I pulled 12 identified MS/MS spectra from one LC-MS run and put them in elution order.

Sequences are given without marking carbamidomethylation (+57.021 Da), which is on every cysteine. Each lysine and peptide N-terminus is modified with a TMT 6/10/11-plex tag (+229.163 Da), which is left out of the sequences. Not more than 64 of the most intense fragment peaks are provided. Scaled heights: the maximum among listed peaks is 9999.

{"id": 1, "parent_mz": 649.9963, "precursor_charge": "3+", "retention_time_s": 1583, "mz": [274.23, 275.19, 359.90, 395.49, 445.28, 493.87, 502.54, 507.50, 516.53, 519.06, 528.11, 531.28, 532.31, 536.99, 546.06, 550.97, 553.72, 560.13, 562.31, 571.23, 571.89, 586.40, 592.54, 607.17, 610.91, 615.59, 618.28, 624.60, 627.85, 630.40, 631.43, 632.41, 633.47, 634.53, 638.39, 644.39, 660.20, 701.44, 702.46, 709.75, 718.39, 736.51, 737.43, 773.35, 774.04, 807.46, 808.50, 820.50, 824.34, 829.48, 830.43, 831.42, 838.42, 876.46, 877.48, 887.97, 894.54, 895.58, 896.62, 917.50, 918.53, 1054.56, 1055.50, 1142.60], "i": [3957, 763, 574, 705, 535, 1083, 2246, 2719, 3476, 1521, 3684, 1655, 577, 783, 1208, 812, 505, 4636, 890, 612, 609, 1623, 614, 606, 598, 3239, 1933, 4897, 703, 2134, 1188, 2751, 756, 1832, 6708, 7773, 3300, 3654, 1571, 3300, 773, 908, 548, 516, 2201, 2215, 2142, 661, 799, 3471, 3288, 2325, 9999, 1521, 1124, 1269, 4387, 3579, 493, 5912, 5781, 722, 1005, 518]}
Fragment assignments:
274.23 → y2
445.28 → b2
507.50 → b8-18^2
516.53 → b8^2
528.11 → y9^2
531.28 → y4
532.31 → y4 isotope
550.97 → b9-18^2
560.13 → b9^2
562.31 → y10-18^2
571.23 → y10^2
624.60 → b10^2
630.40 → y5
632.41 → b4-17
633.47 → b4-17 isotope
644.39 → prec-18^3
660.20 → b11^2
701.44 → y6
702.46 → y6 isotope
709.75 → b12^2
718.39 → b5-18
736.51 → b5
737.43 → b5 isotope
773.35 → b13^2
807.46 → b6
830.43 → y7
876.46 → b7-18
894.54 → b7
917.50 → y8
1054.56 → y9
Candidate: SQFGSASHSEAVQEVR
Assignment confidence: 0.99
Monoisotopic mass: 1946.9649 Da
Precursor mass error: +1.1 ppm
Bond coverage: 11 of 15
Source protein: E3 ubiquitin-protein ligase RNF168 (RNF168, Q8IYW5)
Species: Homo sapiens

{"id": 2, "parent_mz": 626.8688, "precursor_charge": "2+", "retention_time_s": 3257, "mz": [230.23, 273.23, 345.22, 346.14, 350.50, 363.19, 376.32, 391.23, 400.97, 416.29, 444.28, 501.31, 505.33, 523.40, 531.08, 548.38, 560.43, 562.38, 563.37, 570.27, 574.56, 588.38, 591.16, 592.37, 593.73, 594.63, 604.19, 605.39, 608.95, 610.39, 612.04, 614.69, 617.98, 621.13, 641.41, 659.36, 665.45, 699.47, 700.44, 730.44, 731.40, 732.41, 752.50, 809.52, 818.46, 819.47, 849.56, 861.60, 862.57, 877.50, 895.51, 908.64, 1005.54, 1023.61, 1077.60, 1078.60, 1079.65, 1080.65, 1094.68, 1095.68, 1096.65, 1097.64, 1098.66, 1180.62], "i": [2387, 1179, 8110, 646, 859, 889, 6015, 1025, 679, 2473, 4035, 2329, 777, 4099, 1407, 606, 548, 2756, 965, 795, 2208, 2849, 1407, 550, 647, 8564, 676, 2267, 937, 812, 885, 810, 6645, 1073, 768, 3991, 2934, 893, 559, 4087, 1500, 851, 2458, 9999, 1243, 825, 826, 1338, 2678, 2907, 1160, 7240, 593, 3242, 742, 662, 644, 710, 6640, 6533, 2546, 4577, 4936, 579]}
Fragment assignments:
345.22 → b1
376.32 → y1
416.29 → a2
444.28 → b2
501.31 → b3
505.33 → y2-18
523.40 → y2
560.43 → a4
570.27 → b4-18
588.38 → b4
617.98 → prec-18^2
641.41 → b5-18
659.36 → b5
665.45 → y4
730.44 → b6
731.40 → b6 isotope
752.50 → y5
809.52 → y6
877.50 → b7
908.64 → y7
Candidate: DVGSAAFK
Assignment confidence: 0.99
Monoisotopic mass: 1251.7229 Da
Precursor mass error: +0.1 ppm
Bond coverage: 7 of 7
Source protein: Sacsin (SACS, Q9NZJ4)
Species: Homo sapiens

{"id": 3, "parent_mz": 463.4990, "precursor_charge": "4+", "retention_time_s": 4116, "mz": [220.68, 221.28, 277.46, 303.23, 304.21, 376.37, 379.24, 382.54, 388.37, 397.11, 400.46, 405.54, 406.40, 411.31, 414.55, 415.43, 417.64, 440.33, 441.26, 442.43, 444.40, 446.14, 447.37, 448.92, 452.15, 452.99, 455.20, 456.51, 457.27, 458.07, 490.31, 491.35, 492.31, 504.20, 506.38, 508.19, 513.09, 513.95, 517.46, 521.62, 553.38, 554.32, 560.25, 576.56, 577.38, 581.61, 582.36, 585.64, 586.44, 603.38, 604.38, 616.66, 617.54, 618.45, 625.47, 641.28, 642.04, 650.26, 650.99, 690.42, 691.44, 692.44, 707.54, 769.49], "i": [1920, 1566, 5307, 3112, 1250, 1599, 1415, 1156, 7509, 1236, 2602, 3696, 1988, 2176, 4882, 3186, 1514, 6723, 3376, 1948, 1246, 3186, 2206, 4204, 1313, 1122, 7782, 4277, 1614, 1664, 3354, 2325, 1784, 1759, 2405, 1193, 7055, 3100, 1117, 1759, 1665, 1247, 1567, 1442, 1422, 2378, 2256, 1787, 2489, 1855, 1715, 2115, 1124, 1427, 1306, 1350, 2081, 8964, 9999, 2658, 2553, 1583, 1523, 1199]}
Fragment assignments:
303.23 → y2
414.55 → b5^2
440.33 → y3
456.51 → y7^2
490.31 → b2
513.09 → y8^2
521.62 → b7^2
553.38 → y4
581.61 → y9^2
585.64 → b8^2
603.38 → b3
650.26 → b9^2
690.42 → b4
Candidate: MEISHLTQELHQR
Assignment confidence: 0.99
Monoisotopic mass: 1849.9672 Da
Precursor mass error: -0.1 ppm
Bond coverage: 10 of 12
Source protein: Centrosomal protein of 63 kDa (CEP63, Q96MT8)
Species: Homo sapiens

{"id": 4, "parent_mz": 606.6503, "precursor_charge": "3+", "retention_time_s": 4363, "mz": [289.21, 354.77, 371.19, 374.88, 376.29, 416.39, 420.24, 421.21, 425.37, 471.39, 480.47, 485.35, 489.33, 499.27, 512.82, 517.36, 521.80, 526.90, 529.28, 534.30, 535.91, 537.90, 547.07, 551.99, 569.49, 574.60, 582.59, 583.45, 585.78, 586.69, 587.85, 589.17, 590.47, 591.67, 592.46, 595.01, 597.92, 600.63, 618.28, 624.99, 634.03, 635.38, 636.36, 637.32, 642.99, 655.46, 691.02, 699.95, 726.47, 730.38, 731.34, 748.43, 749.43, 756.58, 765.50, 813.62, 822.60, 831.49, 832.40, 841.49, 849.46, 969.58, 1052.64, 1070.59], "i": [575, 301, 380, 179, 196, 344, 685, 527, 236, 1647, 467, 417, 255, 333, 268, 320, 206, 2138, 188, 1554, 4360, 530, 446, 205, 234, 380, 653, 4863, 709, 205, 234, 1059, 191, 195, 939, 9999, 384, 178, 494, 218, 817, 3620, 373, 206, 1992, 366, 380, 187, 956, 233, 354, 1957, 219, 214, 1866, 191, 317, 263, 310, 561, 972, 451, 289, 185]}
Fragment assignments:
289.21 → y2
420.24 → y3
425.37 → y7^2
471.39 → b3
485.35 → b8^2
489.33 → y8^2
526.90 → b9-18^2
534.30 → y4
535.91 → b9^2
583.45 → b10-18^2
592.46 → b10^2
618.28 → y5-17
634.03 → b11-18^2
635.38 → y5
636.36 → y5 isotope
642.99 → b11^2
655.46 → b5
726.47 → b6
730.38 → y6-18
748.43 → y6
749.43 → y6 isotope
765.50 → b13^2
822.60 → b14^2
831.49 → y7-18
832.40 → y7-17
841.49 → b7
849.46 → y7
969.58 → b8
1052.64 → b9-18
1070.59 → b9
Candidate: IGAPSADQTLTNMNR
Assignment confidence: 0.99
Monoisotopic mass: 1816.9304 Da
Precursor mass error: -0.8 ppm
Bond coverage: 11 of 14
Source protein: E3 ubiquitin-protein ligase UHRF2 (UHRF2, Q96PU4)
Species: Homo sapiens

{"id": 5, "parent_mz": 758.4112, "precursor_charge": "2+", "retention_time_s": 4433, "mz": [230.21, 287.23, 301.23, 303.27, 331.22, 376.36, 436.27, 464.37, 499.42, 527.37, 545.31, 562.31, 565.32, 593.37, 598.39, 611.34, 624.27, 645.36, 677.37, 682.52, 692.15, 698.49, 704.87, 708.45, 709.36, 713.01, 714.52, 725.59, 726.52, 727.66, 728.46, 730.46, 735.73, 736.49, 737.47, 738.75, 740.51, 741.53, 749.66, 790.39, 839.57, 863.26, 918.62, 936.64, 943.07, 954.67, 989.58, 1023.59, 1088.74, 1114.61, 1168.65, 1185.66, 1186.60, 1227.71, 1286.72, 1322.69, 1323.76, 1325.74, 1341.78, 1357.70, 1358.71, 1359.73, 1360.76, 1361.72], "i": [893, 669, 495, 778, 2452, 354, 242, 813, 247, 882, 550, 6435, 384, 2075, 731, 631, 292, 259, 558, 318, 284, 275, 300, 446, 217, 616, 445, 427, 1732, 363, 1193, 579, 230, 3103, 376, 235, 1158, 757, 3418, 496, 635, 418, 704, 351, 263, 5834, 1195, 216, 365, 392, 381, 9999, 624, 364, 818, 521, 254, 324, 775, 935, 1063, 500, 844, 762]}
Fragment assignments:
303.27 → a1
331.22 → b1
499.42 → a3
527.37 → b3
545.31 → y4-17
562.31 → y4
593.37 → y10^2
598.39 → b4
677.37 → y5
698.49 → a5
708.45 → b5-18
709.36 → b5-18 isotope
726.52 → b5
727.66 → b5 isotope
749.66 → prec-18^2
790.39 → y6
839.57 → b6
918.62 → y7
936.64 → b7-18
954.67 → b7
989.58 → y8
1088.74 → y9
1114.61 → b8
1168.65 → y10-17
1185.66 → y10
1186.60 → y10 isotope
1227.71 → b9
1341.78 → b10
Candidate: TPVAQLDCLNR
Assignment confidence: 0.99
Monoisotopic mass: 1514.8078 Da
Precursor mass error: +0.0 ppm
Bond coverage: 10 of 10
Source protein: Transducin-like enhancer protein 2 (TLE2, Q04725)
Species: Homo sapiens

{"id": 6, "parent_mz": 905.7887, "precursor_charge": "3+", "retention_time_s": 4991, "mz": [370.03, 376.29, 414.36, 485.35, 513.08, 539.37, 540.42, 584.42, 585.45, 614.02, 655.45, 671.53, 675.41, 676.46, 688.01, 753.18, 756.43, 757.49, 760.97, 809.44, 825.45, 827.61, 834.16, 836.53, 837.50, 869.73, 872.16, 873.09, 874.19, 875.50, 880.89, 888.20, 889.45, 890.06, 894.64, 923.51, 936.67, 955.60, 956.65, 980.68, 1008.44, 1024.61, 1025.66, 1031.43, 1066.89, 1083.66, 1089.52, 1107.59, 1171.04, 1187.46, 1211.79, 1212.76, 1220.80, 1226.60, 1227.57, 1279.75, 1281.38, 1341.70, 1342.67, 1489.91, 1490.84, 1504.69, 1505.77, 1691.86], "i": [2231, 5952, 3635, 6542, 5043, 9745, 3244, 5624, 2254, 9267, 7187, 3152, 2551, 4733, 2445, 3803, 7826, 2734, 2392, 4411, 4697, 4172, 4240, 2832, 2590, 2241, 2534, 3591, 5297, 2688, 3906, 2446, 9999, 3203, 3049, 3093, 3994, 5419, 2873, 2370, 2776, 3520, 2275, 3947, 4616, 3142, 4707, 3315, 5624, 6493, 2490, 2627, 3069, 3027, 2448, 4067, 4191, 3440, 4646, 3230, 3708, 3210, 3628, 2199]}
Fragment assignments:
376.29 → y1
414.36 → b2
485.35 → b3
539.37 → y2
540.42 → y2 isotope
584.42 → b4
585.45 → b4 isotope
614.02 → y8^2
655.45 → b5
671.53 → y9^2
676.46 → y3
688.01 → b11^2 or y15^3
753.18 → y10^2
756.43 → b6
757.49 → b6 isotope
827.61 → b7
836.53 → y4
872.16 → y12-18^2
880.89 → y12^2
888.20 → b15-18^2
923.51 → y5
955.60 → b8
956.65 → b8 isotope
980.68 → y14^2
1024.61 → y6
1025.66 → y6 isotope
1031.43 → y15^2
1066.89 → y16^2
1083.66 → b9
1171.04 → b19^2
1187.46 → y19^2
1211.79 → b10
1226.60 → y8
1227.57 → y8 isotope
1341.70 → y9
1489.91 → b12
1490.84 → b12 isotope
1504.69 → y10
1505.77 → y10 isotope
1691.86 → b14
Candidate: IAAVATAQQQYDSDTSCHYK
Assignment confidence: 0.99
Monoisotopic mass: 2714.3376 Da
Precursor mass error: +2.5 ppm
Bond coverage: 18 of 19
Source protein: Probable E3 ubiquitin-protein ligase HECTD4 (HECTD4, Q9Y4D8)
Species: Homo sapiens

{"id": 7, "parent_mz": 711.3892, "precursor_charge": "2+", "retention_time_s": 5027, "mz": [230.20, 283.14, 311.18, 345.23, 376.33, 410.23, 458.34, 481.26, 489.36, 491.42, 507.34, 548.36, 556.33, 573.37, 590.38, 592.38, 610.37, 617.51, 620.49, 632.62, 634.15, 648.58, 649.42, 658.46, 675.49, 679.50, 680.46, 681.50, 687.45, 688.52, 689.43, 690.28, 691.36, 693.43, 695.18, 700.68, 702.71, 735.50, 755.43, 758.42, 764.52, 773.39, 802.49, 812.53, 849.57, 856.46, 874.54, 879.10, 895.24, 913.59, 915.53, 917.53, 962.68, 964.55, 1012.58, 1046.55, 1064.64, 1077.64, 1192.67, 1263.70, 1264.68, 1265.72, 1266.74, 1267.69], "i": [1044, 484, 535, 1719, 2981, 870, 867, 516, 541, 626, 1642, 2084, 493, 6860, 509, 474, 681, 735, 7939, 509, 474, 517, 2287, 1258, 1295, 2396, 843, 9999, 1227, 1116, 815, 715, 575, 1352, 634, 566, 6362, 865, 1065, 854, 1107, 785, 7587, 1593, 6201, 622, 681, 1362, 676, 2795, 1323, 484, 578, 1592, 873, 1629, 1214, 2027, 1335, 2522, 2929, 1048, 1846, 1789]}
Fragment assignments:
345.23 → b1
376.33 → y1
458.34 → b2
489.36 → y2-18
507.34 → y2
556.33 → b3-17
573.37 → b3
620.49 → y3
687.45 → b4
702.71 → prec-18^2
735.50 → y4
802.49 → b5
849.57 → y5
915.53 → b6
964.55 → y6
1046.55 → b7
1077.64 → y7
Candidate: DLDNDLMK
Assignment confidence: 0.99
Monoisotopic mass: 1420.7638 Da
Precursor mass error: +0.1 ppm
Bond coverage: 7 of 7
Source protein: Intraflagellar transport protein 43 homolog (IFT43, Q96FT9)
Species: Homo sapiens

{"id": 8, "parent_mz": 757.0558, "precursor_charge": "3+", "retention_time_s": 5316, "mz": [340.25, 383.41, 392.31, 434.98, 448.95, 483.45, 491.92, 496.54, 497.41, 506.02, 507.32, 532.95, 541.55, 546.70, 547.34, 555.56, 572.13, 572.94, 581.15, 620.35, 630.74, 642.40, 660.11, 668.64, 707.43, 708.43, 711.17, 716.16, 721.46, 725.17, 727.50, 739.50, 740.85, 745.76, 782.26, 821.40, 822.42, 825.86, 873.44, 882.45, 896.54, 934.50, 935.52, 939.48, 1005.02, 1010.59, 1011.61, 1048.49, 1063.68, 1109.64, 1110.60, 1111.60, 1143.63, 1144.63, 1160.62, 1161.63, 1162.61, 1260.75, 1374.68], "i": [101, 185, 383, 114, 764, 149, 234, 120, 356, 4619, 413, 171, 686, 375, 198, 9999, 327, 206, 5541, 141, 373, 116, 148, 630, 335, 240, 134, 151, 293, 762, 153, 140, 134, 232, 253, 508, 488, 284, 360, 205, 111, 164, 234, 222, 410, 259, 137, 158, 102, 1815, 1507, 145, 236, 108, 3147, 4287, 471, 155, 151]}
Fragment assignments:
392.31 → b5^2
448.95 → b6^2
506.02 → b7^2
507.32 → y4
555.56 → b8^2
581.15 → y10^2
668.64 → b10^2
707.43 → y6
725.17 → b11^2
821.40 → y7
896.54 → b6
1010.59 → b7
1011.61 → b7 isotope
1109.64 → b8
1110.60 → b8 isotope
1143.63 → y10-17
1144.63 → y10-17 isotope
1160.62 → y10
Candidate: HQSSNLNVPELNSINMSR
Assignment confidence: 0.99
Monoisotopic mass: 2268.1484 Da
Precursor mass error: -1.2 ppm
Bond coverage: 8 of 17
Source protein: Ran-binding protein 9 (RANBP9, Q96S59)
Species: Homo sapiens

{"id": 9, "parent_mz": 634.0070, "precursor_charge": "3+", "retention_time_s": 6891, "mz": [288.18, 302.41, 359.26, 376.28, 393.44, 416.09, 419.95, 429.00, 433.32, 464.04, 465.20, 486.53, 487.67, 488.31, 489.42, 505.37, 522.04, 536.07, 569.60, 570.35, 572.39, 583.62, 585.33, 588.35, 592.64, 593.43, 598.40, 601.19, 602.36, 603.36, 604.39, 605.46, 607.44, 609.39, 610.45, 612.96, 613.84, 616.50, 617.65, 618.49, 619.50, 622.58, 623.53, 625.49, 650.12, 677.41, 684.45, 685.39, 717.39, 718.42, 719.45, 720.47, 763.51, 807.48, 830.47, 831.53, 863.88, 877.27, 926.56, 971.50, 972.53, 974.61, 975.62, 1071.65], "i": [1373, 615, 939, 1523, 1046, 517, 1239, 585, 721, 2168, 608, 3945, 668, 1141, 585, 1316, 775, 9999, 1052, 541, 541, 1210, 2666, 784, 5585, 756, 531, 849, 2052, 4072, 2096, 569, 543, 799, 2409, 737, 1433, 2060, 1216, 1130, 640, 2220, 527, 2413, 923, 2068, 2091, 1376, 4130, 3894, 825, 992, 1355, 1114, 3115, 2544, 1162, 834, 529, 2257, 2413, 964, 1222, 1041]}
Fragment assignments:
288.18 → y2
302.41 → y5^2
359.26 → y3 or b1
486.53 → b7^2
488.31 → b2
536.07 → b8^2
585.33 → b3
592.64 → b9^2
603.36 → y5
604.39 → y5 isotope
684.45 → b4
717.39 → y6
830.47 → y7
971.50 → b7
Candidate: EEPVTADVINPM(+15.99)ALR
Assignment confidence: 0.99
Monoisotopic mass: 1898.9975 Da
Precursor mass error: +0.9 ppm
Bond coverage: 8 of 14
Source protein: U4/U6.U5 tri-snRNP-associated protein 1 (SART1, O43290)
Species: Homo sapiens

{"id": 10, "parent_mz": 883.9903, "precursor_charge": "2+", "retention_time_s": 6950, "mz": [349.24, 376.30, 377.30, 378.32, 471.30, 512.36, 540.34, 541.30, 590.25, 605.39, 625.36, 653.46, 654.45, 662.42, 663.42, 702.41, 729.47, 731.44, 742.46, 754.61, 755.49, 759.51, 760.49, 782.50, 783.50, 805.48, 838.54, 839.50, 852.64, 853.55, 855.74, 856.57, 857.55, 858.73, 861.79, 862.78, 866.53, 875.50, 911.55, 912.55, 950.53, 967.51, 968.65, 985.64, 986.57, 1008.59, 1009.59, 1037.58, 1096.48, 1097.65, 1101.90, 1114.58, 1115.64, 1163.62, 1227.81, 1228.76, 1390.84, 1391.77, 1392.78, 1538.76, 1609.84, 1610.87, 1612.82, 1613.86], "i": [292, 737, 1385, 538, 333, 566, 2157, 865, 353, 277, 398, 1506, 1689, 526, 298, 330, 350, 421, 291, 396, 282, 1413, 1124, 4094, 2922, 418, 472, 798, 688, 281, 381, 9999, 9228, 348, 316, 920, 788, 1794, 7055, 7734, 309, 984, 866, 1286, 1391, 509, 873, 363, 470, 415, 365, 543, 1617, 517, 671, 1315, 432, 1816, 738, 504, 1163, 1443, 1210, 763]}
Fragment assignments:
349.24 → a1
376.30 → y1
377.30 → b1
512.36 → a2
540.34 → b2
541.30 → b2 isotope
605.39 → y3
625.36 → a3
653.46 → b3
662.42 → y4
663.42 → y4 isotope
742.46 → y5-17
754.61 → a4
759.51 → y5
782.50 → b4
838.54 → y6-18
839.50 → y6-17
856.57 → y6
911.55 → b5
967.51 → y7-18
985.64 → y7
1008.59 → b6
1114.58 → y8
1227.81 → y9
1390.84 → y10
1391.77 → b10
1392.78 → b10 isotope
Candidate: FYLEEPPGTQK
Assignment confidence: 0.99
Monoisotopic mass: 1765.9656 Da
Precursor mass error: +0.2 ppm
Bond coverage: 9 of 10
Source protein: 5'-3' exoribonuclease 1 (XRN1, Q8IZH2)
Species: Homo sapiens

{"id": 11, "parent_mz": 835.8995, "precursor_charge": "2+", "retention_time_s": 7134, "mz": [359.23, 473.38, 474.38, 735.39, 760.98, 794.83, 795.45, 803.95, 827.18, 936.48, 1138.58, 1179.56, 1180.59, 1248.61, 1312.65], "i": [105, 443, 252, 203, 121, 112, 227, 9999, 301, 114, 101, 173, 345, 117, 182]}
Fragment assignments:
359.23 → b1
735.39 → y6
827.18 → prec-18^2
936.48 → b6
1138.58 → b8
1312.65 → y11
Candidate: EGPM(+15.99)FEAMIMNR
Assignment confidence: 0.90
Monoisotopic mass: 1669.7829 Da
Precursor mass error: +0.9 ppm
Bond coverage: 3 of 11
Source protein: U2 snRNP-associated SURP motif-containing protein (U2SURP, O15042)
Species: Homo sapiens

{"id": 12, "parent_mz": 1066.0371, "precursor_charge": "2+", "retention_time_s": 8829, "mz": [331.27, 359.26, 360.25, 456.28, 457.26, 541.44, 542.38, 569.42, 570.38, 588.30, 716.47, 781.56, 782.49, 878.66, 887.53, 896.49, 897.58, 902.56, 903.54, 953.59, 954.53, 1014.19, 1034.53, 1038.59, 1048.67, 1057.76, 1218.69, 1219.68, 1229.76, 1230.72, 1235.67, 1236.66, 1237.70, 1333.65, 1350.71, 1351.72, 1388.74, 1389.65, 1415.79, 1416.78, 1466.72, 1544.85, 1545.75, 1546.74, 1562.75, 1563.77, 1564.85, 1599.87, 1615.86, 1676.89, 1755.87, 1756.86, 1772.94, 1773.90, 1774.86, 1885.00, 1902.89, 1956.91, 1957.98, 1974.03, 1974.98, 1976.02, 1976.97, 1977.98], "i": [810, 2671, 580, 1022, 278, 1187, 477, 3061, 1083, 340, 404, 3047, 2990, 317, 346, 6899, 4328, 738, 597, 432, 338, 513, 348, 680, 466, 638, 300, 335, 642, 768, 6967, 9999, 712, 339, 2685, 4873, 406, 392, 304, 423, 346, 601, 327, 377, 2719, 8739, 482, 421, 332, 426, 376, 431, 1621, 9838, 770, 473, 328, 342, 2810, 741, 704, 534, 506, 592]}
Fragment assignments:
331.27 → a1
359.26 → b1
360.25 → b1 isotope
456.28 → b2
457.26 → b2 isotope
541.44 → a3
569.42 → b3
588.30 → y5
716.47 → y6
781.56 → b5
896.49 → b6
897.58 → b6 isotope
902.56 → y7
953.59 → b7
1038.59 → a8
1218.69 → y10-17
1229.76 → b9
1235.67 → y10
1333.65 → y11-17
1350.71 → y11
1415.79 → b10
1544.85 → y13-18
1562.75 → y13
1755.87 → y15-17
1756.86 → y15-17 isotope
1772.94 → y15
1956.91 → b15
Candidate: EPIPDDGIYWQANLDR
Assignment confidence: 0.99
Monoisotopic mass: 2130.0585 Da
Precursor mass error: +0.6 ppm
Bond coverage: 10 of 15
Source protein: DNA-directed RNA polymerase III subunit RPC3 (POLR3C, Q9BUI4)
Species: Homo sapiens

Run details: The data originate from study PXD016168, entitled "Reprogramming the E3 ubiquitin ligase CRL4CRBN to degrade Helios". organism=Homo sapiens. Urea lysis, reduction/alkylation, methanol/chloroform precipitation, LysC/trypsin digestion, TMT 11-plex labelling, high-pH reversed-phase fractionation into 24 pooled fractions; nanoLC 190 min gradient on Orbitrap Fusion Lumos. Recorded for this sample: run type: fraction series; strain: Jurkat; material: cells; health: T-cell acute lymphoblastic leukemia cell line; time: 4 hours; tmt channels: vehicle (DMSO) x3, ALV1 1 µM, ALV2 1 µM; fraction: 24. Proteins were digested with trypsin. Acquisition: CID on Orbitrap Fusion Lumos. Fragment masses are of low resolution, good to about 0.5 m/z.